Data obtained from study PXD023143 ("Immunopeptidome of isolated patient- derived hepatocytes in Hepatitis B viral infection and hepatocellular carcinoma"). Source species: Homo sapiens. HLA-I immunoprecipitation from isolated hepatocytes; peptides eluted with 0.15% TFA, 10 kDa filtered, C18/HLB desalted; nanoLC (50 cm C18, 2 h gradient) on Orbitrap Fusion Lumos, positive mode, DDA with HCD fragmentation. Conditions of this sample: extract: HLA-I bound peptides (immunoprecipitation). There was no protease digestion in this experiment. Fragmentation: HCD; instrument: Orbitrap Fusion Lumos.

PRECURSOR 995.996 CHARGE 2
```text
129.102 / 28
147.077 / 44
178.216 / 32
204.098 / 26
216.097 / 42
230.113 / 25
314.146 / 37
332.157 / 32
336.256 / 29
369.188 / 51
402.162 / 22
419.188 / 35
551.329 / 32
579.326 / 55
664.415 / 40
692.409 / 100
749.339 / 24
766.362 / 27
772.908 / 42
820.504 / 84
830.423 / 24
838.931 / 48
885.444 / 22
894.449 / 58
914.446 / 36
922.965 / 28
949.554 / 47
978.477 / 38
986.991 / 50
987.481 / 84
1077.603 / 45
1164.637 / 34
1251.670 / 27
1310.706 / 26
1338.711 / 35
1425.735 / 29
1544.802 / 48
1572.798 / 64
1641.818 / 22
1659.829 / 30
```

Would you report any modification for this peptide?
Yes. Reportable: cyclisation to pyroglutamate on the N-terminus.

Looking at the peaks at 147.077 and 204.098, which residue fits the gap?
A gap of 57.021 fits glycine (G), residue mass 57.021.

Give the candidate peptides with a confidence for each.
1. (pyro)-QTRPILKEQSSSSFSQGQ | 99%

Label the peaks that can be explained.
m/z 147.077: y_1
m/z 204.098: y_2
m/z 332.157: y_3
m/z 419.188: y_4
m/z 369.188: b_3
m/z 579.326: b_5
m/z 692.409: b_6
m/z 820.504: b_7
m/z 949.554: b_8
m/z 1077.603: b_9
m/z 1164.637: b_10
m/z 1251.670: b_11
m/z 1338.711: b_12
m/z 1425.735: b_13
m/z 1572.798: b_14
m/z 1659.829: b_15
m/z 830.423: b_15^2
m/z 894.449: b_16^2
m/z 922.965: b_17^2
m/z 314.146: y_3-H2O
m/z 402.162: y_4-NH3
m/z 1641.818: b_15-H2O
m/z 885.444: b_16-H2O^2
m/z 914.446: b_17-NH3^2
m/z 551.329: a_5
m/z 664.415: a_6
m/z 1310.706: a_12
m/z 1544.802: a_14
m/z 986.991: precursor-H2O^2
m/z 987.481: precursor-NH3^2
m/z 216.097: int(QS)

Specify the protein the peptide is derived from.
Keratin, type I cytoskeletal 16 (KRT16, P08779), residues 454 to 471.